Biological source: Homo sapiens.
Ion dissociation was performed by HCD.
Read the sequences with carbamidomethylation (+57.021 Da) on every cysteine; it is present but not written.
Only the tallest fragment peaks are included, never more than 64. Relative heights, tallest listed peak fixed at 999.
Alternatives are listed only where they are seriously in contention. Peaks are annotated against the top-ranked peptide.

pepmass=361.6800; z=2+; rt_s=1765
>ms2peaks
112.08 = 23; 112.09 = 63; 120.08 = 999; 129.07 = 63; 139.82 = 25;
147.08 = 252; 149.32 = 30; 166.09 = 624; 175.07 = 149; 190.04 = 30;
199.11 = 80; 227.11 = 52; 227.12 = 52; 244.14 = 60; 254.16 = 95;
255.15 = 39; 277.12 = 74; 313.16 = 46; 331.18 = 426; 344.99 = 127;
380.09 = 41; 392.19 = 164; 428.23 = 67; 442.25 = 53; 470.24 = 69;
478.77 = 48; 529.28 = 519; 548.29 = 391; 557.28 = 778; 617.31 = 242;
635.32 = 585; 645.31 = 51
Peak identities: 166.09 (y1), 392.19 (y3), 548.29 (y4), 635.32 (y5), 175.07 (b2), 331.18 (b3), 428.23 (b4), 557.28 (b5), 277.12 (y2-18), 617.31 (y5-18), 313.16 (b3-18), 147.08 (a2), 529.28 (a5), 199.11 (PE-28 internal), 227.11 (PE internal), 244.14 (SR internal), 254.16 (RP internal), 470.24 (SRPE internal), 112.09 (imm(R-17)), 120.08 (imm(F))
Match: SSRPEF, probability 0.95
Modifications: none | Precursor mass error: +8.2 ppm | Measured neutral mass: 721.345 Da | Order taken from the database: none